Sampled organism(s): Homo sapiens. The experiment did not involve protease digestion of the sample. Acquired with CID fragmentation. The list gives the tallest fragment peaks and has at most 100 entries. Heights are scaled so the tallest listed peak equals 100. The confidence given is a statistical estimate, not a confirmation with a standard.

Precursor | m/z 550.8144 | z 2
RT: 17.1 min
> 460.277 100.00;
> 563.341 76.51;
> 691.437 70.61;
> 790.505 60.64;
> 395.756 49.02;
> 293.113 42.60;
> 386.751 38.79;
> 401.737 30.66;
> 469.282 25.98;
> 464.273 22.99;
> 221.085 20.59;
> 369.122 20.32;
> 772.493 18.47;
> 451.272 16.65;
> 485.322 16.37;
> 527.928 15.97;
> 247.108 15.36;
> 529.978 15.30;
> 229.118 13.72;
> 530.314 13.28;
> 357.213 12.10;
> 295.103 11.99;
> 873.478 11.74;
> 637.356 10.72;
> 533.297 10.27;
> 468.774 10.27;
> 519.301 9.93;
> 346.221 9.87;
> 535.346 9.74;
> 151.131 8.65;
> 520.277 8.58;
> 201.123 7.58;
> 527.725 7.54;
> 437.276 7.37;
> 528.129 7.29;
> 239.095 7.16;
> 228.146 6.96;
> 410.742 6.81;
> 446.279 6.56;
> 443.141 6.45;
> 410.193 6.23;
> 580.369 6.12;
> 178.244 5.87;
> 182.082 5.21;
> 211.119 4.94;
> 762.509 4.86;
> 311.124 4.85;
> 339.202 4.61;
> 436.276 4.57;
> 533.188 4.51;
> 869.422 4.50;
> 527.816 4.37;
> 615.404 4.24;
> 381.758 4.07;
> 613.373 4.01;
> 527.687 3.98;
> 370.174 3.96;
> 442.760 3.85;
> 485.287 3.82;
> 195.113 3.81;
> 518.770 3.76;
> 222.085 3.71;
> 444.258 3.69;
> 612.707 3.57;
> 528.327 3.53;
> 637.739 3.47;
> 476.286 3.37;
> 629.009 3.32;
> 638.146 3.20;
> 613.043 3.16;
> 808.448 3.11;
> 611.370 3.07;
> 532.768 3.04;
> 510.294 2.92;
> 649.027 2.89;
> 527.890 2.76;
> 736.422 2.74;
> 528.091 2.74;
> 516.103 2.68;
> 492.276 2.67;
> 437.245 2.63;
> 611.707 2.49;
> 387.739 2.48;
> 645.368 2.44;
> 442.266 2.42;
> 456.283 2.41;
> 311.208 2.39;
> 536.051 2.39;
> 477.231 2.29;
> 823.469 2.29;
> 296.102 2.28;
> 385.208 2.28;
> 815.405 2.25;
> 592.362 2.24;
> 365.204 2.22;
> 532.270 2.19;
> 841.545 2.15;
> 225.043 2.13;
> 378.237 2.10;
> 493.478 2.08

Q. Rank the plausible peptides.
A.
- ARHVVKVEY | 0.99

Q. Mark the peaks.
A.
- y1, 182.082
- VE-CO internal, 201.123
- b2-NH3, 211.119
- b2, 228.146
- VE internal, 229.118
- y2-H2O, 293.113
- y2, 311.124
- KVE-H2O internal, 339.202
- b6^2+, 346.221
- KVE internal, 357.213
- b3, 365.204
- b7-H2O^2+, 386.751
- b7^2+, 395.756
- y3, 410.193
- a4, 436.276
- y7^2+, 437.245
- b8-H2O^2+, 451.272
- VKVE internal, 456.283
- b8^2+, 460.277
- b4, 464.273
- y4-H2O, 520.277
- a5, 535.346
- b5, 563.341
- y5, 637.356
- b6, 691.437
- y6, 736.422
- a7, 762.509
- b7-H2O, 772.493
- b7, 790.505
- y7, 873.478

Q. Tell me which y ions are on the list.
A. y1, y2, y3, y5, y6 and y7.

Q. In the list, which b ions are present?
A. b2, b3, b4, b5, b6, b7 and b8.